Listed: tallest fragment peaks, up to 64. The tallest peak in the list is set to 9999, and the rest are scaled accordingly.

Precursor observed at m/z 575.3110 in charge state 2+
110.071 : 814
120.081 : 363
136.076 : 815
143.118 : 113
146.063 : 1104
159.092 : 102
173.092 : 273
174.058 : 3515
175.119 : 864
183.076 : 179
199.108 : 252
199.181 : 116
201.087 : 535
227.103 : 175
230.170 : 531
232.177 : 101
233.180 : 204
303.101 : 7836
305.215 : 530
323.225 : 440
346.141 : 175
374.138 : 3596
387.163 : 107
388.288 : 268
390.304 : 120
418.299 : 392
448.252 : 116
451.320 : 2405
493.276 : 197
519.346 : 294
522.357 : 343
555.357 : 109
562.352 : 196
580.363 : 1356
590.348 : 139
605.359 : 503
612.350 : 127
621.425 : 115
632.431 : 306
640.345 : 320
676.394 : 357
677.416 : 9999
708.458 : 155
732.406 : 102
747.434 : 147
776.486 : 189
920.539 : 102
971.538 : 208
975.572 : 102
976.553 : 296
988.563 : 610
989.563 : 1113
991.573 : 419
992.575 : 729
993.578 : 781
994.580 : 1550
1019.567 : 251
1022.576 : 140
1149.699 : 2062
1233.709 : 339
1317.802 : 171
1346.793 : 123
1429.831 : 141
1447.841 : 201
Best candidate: (ac)-MEAVPEK(tmtpro) - almost certain, 99%
Modified residues: acetylation on the N-terminus and a TMTpro tag on K7
Molecular formula: C44[13C]7H85N9[15N]2O16S
Precursor mass error: +0.2 ppm
Bond coverage: 6 of 6
Ions assigned: 451.32 = y1 | 580.36 = y2 | 677.42 = y3 | 776.49 = y4 | 174.06 = b1 | 303.10 = b2 | 374.14 = b3 | 562.35 = y2-H2O | 146.06 = a1 | 346.14 = a3 | 173.09 = int EA-CO | 183.08 = int EA-H2O | 199.11 = int PE-CO | 201.09 = int EA | 227.10 = int PE | 305.22 = whole tag

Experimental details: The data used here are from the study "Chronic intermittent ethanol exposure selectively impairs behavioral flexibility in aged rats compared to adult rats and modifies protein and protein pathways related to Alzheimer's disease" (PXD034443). The biological material was derived from Rattus norvegicus. Experimental condition: material: hippocampus; time: young adult (8 weeks old at start); tmt mix: ethanol gavage and water gavage rats; fraction: 9. Cleavage enzyme: trypsin. The mass spectrometer used for acquisition was Q Exactive HF.